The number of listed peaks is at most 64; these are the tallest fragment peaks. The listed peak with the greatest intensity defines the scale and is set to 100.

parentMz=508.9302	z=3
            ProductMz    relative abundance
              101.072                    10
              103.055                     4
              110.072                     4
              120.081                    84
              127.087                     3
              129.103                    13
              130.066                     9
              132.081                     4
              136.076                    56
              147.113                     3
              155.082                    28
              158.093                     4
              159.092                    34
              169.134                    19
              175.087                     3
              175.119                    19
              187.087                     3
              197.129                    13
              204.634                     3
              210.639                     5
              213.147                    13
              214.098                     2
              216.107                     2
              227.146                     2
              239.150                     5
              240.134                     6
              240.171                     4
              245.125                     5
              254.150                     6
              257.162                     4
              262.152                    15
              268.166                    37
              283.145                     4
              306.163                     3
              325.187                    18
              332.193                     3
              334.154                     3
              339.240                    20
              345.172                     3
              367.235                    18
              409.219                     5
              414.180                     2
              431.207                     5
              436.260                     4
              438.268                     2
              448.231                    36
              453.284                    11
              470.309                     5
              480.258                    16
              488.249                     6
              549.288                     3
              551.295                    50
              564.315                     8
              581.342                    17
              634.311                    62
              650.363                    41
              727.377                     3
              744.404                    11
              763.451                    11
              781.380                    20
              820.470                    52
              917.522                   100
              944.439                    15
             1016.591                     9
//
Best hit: KQPVQYFWWSR (99%)
Precursor error: +0.9 ppm; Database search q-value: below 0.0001; Organism: Bacillus subtilis; Stretches of unproven order: K1-Q2, P3-V4
Assigned peaks:
imm(F): 120.081
y4: 634.311
imm(Y): 136.076
y3: 448.231
imm(W): 159.092
y5: 781.380
internal-PV-CO: 169.134
y1: 175.119
internal-QPV: 325.187
b5: 581.342
y6: 944.439
y2: 262.152
internal-PV: 197.129
b6: 744.404
b4: 453.284
imm(Q): 101.072
b5-NH3: 564.315
internal-PVQY: 488.249
b2-NH3: 240.134
y2-NH3: 245.125
y3-NH3: 431.207
b2-H2O: 239.150
b4-NH3: 436.260
y1-NH3: 158.093
b2: 257.162
internal-FW-CO: 306.163
internal-FW: 334.154
b6-NH3: 727.377
y3-NH3(2+): 216.107
b4(2+): 227.146

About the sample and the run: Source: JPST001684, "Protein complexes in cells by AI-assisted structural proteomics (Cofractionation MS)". The sample was obtained from Bacillus subtilis subsp. subtilis str. 168. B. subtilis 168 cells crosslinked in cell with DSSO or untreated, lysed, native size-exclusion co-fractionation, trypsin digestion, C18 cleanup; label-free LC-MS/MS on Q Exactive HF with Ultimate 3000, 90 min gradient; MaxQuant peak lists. Sample details: strain: 168. Digest: trypsin.